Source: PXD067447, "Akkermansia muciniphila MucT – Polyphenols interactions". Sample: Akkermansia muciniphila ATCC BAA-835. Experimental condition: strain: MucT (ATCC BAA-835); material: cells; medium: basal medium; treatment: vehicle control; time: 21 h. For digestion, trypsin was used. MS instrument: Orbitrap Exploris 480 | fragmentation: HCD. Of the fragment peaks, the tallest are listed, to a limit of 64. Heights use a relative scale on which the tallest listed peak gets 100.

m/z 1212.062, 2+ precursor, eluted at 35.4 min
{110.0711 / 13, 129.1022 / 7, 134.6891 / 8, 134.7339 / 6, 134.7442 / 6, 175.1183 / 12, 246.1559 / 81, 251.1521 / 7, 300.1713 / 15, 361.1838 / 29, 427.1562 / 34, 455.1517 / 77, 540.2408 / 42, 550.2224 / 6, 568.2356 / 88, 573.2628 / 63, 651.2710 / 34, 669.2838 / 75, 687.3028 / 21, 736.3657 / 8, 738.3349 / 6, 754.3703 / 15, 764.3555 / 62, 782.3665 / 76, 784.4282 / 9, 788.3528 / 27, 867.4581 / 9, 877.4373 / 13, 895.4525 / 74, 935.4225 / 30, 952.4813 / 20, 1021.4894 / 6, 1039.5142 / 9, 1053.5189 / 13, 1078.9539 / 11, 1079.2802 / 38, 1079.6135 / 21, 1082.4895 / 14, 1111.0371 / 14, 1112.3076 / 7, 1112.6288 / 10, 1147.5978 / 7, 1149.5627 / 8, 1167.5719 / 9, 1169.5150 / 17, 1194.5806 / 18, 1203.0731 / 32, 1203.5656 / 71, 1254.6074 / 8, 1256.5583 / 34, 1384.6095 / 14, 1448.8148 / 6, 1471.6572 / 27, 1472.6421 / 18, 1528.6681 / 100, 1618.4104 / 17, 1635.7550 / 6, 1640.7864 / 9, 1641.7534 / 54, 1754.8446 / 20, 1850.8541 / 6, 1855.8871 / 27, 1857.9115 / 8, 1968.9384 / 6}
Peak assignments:
  110.0711 H immonium
  175.1183 y(1)
  246.1559 y(2)
  251.1521 internal HL
  361.1838 y(3)
  427.1562 a(4)
  455.1517 b(4)
  540.2408 a(5)
  550.2224 b(5)-H2O
  568.2356 b(5)
  573.2628 y(5)
  651.2710 b(6)-H2O
  669.2838 b(6)
  687.3028 y(6)
  754.3703 a(7)
  764.3555 b(7)-H2O
  782.3665 b(7)
  788.3528 y(7)
  867.4581 a(8)
  877.4373 b(8)-H2O
  895.4525 b(8)
  935.4225 y(8)
  952.4813 b(9)
  1021.4894 b(10)-H2O
  1039.5142 b(10)
  1053.5189 y(19)²⁺
  1082.4895 y(9)
  1111.0371 y(20)²⁺
  1149.5627 b(11)-H2O
  1167.5719 b(11)
  1169.5150 y(10)
  1254.6074 b(12)
  1256.5583 y(11)
  1384.6095 y(12)
  1471.6572 y(13)
  1528.6681 y(14)
  1635.7550 b(15)
  1641.7534 y(15)
  1754.8446 y(16)
  1850.8541 b(17)
  1855.8871 y(17)
  1968.9384 y(18)
Suggested sequence: SDDHLTLLGSQSSFFTNPDDAR
Reliability: high, 99%
Other possibilities: none
PTMs: none; Share of listed intensity explained: 79%; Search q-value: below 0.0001; Protein's organism: Akkermansia muciniphila; Stretches of unproven order: S1-D2, P18-D19